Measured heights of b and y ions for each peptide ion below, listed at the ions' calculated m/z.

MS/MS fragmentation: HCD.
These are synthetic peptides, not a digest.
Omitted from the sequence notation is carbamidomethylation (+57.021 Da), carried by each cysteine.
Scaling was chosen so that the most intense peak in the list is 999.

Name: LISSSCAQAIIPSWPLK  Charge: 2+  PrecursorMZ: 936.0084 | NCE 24
* 147.113/10 [y1]
* 227.175/50 [b2]
* 314.207/30 [b3]
* 357.250/230 [y3]
* 543.329/40 [y4]
* 648.302/10 [b6]
* 719.339/30 [b7]
* 727.414/999 [y6]
* 822.924/80 [y15++]
* 840.498/290 [y7]
* 847.398/50 [b8]
* 918.435/160 [b9]
* 953.582/140 [y8]
* 1024.619/120 [y9]
* 1031.519/220 [b10]
* 1144.603/270 [b11]
* 1152.678/90 [y10]
* 1223.715/50 [y11]
* 1383.745/30 [y12]
* 1470.777/20 [y13]
* 1514.767/30 [b14]

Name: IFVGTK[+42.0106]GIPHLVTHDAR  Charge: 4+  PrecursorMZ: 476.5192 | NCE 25
* 246.156/180 [y2]
* 261.160/440 [b2]
* 300.148/10 [y5++]
* 349.189/50 [y9+++]
* 360.228/20 [b3]
* 405.891/10 [y11+++]
* 406.225/30 [y7++]
* 462.593/100 [y12+++]
* 474.754/40 [y8++]
* 496.276/220 [y13+++]
* 498.242/10 [y4]
* 515.283/430 [y14+++]
* 523.281/410 [y9++]
* 548.306/999 [y15+++]
* 579.823/40 [y10++]
* 597.328/110 [y16+++]
* 599.290/80 [y5]
* 608.333/420 [y11++]
* 693.386/230 [y12++]
* 698.358/110 [y6]
* 743.910/110 [y13++]
* 745.424/10 [b7]
* 772.421/609 [y14++]
* 811.442/50 [y7]
* 821.955/20 [y15++]
* 1045.554/40 [y9]

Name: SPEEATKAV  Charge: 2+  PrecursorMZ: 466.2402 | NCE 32
* 118.086/170 [y1]
* 185.092/509 [b2]
* 189.123/250 [y2]
* 314.135/220 [b3]
* 317.218/250 [y3]
* 372.182/20 [b7++]
* 407.701/50 [b8++]
* 418.266/170 [y4]
* 422.724/999 [y8++]
* 443.177/140 [b4]
* 489.303/260 [y5]
* 514.214/110 [b5]
* 615.262/80 [b6]
* 618.346/320 [y6]
* 743.357/50 [b7]
* 747.388/380 [y7]
* 814.394/70 [b8]
* 844.441/30 [y8]

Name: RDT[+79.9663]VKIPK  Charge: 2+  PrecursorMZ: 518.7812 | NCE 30
* 147.113/130 [y1]
* 244.166/999 [y2]
* 272.135/70 [b2]
* 357.250/100 [y3]
* 397.202/30 [b6++]
* 445.728/50 [b7++]
* 453.149/50 [b3]
* 584.413/70 [y5]
* 680.313/170 [b5]
* 793.397/130 [b6]

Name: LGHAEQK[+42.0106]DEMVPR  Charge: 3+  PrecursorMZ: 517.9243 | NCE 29
* 175.119/180 [y1]
* 251.644/40 [y4++]
* 272.172/709 [y2]
* 308.172/160 [b3]
* 371.240/460 [y3]
* 379.209/160 [b4]
* 403.711/230 [b7++]
* 458.731/40 [y7++]
* 461.225/490 [b8++]
* 502.281/989 [y4]
* 508.251/300 [b5]
* 525.746/170 [b9++]
* 631.323/789 [y5]
* 636.310/509 [b6]
* 746.350/999 [y6]
* 806.416/140 [b7]
* 916.456/100 [y7]
* 921.442/170 [b8]
* 1050.485/170 [b9]

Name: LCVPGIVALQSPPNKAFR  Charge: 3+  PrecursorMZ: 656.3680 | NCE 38
* 175.119/90 [y1]
* 274.122/999 [b2]
* 322.187/40 [y2]
* 366.711/20 [y6++]
* 373.190/60 [b3]
* 393.224/60 [y3]
* 415.238/140 [y7++]
* 458.754/30 [y8++]
* 521.319/50 [y4]
* 522.783/10 [y9++]
* 579.325/30 [y10++]
* 614.844/40 [y11++]
* 635.362/30 [y5]
* 640.349/20 [b6]
* 664.378/50 [y12++]
* 720.920/10 [y13++]
* 732.415/140 [y6]
* 749.430/40 [y14++]
* 797.957/100 [y15++]
* 829.468/699 [y7]
* 847.491/10 [y16++]
* 916.500/529 [y8]
* 1044.558/360 [y9]
* 1157.643/270 [y10]
* 1228.680/310 [y11]
* 1327.748/110 [y12]
* 1497.854/20 [y14]

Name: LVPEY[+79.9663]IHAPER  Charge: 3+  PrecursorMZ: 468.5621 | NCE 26
* 175.119/20 [y1]
* 213.160/100 [b2]
* 401.214/110 [y3]
* 472.251/70 [y4]
* 483.216/40 [y7++]
* 547.737/50 [y8++]
* 596.263/999 [y9++]
* 609.310/50 [y5]
* 722.394/20 [y6]
* 965.424/30 [y7]
* 1094.467/10 [y8]

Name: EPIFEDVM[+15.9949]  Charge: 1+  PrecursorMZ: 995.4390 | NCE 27
* 166.053/999 [y1]
* 227.103/164 [b2]
* 265.122/780 [y2]
* 340.187/260 [b3]
* 380.149/274 [y3]
* 487.255/602 [b4]
* 509.191/356 [y4]
* 616.298/506 [b5]
* 656.260/917 [y5]
* 731.325/753 [b6]
* 830.393/835 [b7]
* 866.396/110 [y7]